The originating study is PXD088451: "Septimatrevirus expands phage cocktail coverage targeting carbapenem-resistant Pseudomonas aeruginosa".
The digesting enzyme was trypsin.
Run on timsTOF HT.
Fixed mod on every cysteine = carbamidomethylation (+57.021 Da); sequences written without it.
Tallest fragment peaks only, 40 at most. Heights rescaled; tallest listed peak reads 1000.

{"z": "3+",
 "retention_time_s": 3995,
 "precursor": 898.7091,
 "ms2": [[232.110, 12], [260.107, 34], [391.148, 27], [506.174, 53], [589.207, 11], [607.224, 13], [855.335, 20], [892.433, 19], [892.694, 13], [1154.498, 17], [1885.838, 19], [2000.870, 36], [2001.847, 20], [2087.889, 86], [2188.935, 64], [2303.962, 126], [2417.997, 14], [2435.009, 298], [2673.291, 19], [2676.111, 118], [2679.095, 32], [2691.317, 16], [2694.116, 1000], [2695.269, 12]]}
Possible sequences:
1. CVMDTSDAEIVFDEAGVCNHCHK, probability 90%
Intensity explained: 88%
Matched peaks: 2694.116 -> precursor | 2435.009 -> y21 | 2303.962 -> y20 | 2087.889 -> y18 | 2188.935 -> y19 | 506.174 -> b4 | 2000.870 -> y17 | 260.107 -> b2 | 391.148 -> b3 | 855.335 -> y6 | 1885.838 -> y16 | 2417.997 -> y21-NH3 | 607.224 -> b5 | 892.694 -> precursor-H2O+++ | 232.110 -> a2 | 589.207 -> b5-H2O